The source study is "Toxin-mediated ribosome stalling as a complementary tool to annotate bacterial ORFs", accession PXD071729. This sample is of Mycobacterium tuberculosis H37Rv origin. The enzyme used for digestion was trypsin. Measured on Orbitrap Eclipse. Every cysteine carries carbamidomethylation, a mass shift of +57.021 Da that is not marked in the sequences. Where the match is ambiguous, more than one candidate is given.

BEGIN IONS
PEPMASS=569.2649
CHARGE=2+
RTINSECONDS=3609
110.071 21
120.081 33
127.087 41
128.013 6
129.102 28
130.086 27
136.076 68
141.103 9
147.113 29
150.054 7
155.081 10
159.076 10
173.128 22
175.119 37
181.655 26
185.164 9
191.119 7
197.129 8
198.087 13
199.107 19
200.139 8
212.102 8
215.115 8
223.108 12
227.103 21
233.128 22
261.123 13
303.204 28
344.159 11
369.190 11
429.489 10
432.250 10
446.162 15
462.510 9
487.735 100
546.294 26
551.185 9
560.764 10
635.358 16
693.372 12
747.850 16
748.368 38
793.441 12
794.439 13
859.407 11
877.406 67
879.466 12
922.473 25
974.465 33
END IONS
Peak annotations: y1 +K (147.113) | y3 +GV (303.204) | y4 +E (432.250) | y5 +N (546.294) | y6 +W(+15.99) (748.368) | y7 +E (877.406) | y8 +P (974.465) | y8²⁺ (487.735) | b2 +YP (261.123) | y1-H2O (129.102) | y1-NH3 (130.086) | y7-H2O (859.407) | a2 (233.128) | internal PE-CO (199.107) | internal PE (227.103) | Y immonium (136.076)
Top candidate: YPEW(+15.99)NEGVK
Conf.: 90%
Elemental formula: C52H72N12O17 | Calculated monoisotopic mass: 1136.5138 Da | Matched intensity: 53% | Bonds covered: 7 of 8 | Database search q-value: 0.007 | Source protein: Conserved protein TB18.5 (TB18.5, L7N657) | Stretches of unproven order: G7-V8